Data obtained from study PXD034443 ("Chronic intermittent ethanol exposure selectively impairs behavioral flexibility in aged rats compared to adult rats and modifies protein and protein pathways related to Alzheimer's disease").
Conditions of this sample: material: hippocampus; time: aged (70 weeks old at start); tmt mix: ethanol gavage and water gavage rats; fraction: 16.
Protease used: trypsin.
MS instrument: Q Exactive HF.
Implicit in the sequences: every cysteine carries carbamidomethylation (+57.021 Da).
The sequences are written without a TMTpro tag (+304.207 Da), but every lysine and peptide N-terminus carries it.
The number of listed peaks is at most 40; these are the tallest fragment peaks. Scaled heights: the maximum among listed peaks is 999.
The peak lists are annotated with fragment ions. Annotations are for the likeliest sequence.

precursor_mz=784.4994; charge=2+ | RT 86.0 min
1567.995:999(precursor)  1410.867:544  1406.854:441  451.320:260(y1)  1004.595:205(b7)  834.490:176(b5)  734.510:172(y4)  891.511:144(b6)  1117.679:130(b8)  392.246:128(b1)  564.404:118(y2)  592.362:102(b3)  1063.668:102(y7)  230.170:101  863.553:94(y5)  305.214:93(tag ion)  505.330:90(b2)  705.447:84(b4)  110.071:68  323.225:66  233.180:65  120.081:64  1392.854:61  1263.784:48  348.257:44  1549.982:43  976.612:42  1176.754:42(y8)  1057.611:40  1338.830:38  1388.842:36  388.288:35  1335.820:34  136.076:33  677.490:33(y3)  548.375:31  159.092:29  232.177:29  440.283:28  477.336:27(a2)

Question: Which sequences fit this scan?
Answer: SISLEGLLK
Chance of being right: 99%
Alternative assignments: none